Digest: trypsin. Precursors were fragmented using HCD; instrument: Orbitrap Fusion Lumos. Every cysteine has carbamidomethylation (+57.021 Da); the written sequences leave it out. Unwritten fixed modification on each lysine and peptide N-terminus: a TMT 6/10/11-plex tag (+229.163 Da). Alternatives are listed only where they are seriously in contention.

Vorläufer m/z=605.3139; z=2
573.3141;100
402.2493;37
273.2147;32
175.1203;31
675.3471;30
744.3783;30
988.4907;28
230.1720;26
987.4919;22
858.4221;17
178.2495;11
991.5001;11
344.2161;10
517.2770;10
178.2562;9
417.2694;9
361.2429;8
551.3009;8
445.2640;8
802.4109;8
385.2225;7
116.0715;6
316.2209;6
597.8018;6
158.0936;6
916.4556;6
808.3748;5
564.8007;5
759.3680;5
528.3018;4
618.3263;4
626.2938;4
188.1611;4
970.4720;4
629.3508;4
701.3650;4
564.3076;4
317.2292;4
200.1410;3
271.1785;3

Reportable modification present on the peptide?
Yes, it bears oxidation on M3.

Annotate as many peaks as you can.
175.1203 = y1, 402.2493 = y3, 517.2770 = y4, 618.3263 = y5, 344.2161 = b1, 445.2640 = b2, 808.3748 = b5, 158.0936 = y1-NH3, 271.1785 = y2-NH3, 385.2225 = y3-NH3, 701.3650 = y6-CH4SO, 802.4109 = y7-CH4SO, 528.3018 = b3-CH4SO, 629.3508 = b4-CH4SO, 744.3783 = b5-CH4SO, 858.4221 = b6-CH4SO, 316.2209 = a1, 417.2694 = a2, 564.3076 = a3, 573.3141 = precursor-CH4SO 2+, 230.1720 = whole tag

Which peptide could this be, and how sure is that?
NTM[Oxidation]TDNLR
Posterior probability: 0.99

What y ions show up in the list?
y1, y3, y4 and y5.

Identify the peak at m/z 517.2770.
The m/z 517.2770 peak is y4, meaning the last 4 residues (DNLR), charge 1+.

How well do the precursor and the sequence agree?
The theoretical value, m/z 605.3084, yields a relative error of +9.1 ppm.